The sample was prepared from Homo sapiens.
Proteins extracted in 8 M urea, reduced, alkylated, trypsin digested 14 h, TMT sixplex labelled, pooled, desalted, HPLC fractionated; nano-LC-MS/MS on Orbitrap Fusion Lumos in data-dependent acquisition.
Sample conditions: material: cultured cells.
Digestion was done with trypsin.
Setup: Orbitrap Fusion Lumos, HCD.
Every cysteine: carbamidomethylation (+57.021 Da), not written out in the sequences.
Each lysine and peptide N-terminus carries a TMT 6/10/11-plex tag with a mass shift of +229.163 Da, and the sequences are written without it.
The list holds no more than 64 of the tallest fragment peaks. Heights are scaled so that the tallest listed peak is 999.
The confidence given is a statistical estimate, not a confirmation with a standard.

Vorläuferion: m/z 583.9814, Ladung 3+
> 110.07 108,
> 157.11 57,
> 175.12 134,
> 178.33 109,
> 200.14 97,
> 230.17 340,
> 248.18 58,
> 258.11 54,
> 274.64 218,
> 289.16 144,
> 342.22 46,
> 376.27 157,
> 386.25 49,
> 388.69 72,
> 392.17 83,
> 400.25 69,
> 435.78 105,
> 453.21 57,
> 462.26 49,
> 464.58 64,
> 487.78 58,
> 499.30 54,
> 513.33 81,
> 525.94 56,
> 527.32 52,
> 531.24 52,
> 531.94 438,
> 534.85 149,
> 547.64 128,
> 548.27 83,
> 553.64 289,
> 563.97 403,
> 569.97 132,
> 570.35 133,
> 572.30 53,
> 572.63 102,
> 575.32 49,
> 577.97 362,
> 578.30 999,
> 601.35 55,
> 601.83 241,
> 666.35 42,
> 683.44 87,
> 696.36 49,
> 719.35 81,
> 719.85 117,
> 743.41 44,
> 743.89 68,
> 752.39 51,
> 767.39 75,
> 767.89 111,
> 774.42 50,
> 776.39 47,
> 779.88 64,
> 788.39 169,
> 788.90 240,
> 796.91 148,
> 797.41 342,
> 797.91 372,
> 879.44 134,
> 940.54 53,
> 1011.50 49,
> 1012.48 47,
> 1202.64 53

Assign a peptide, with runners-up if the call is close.
1. EKEELDRGCR: high, 99%

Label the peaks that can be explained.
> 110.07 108 ?,
> 157.11 57 y1-H2O,
> 175.12 134 y1,
> 178.33 109 ?,
> 200.14 97 ?,
> 230.17 340 whole tag,
> 248.18 58 ?,
> 258.11 54 ?,
> 274.64 218 y4++,
> 289.16 144 ?,
> 342.22 46 ?,
> 376.27 157 ?,
> 386.25 49 ?,
> 388.69 72 y6++,
> 392.17 83 y3,
> 400.25 69 ?,
> 435.78 105 ?,
> 453.21 57 y7++,
> 462.26 49 ?,
> 464.58 64 y9+++,
> 487.78 58 b4++,
> 499.30 54 ?,
> 513.33 81 ?,
> 525.94 56 ?,
> 527.32 52 ?,
> 531.24 52 y4-NH3,
> 531.94 438 ?,
> 534.85 149 ?,
> 547.64 128 ?,
> 548.27 83 y4,
> 553.64 289 ?,
> 563.97 403 ?,
> 569.97 132 ?,
> 570.35 133 ?,
> 572.30 53 ?,
> 572.63 102 ?,
> 575.32 49 ?,
> 577.97 362 parent-H2O+++,
> 578.30 999 parent-NH3+++,
> 601.35 55 ?,
> 601.83 241 b6++,
> 666.35 42 ?,
> 683.44 87 ?,
> 696.36 49 y9++,
> 719.35 81 ?,
> 719.85 117 ?,
> 743.41 44 ?,
> 743.89 68 ?,
> 752.39 51 ?,
> 767.39 75 ?,
> 767.89 111 ?,
> 774.42 50 ?,
> 776.39 47 y6,
> 779.88 64 ?,
> 788.39 169 ?,
> 788.90 240 ?,
> 796.91 148 ?,
> 797.41 342 ?,
> 797.91 372 ?,
> 879.44 134 ?,
> 940.54 53 ?,
> 1011.50 49 ?,
> 1012.48 47 ?,
> 1202.64 53 ?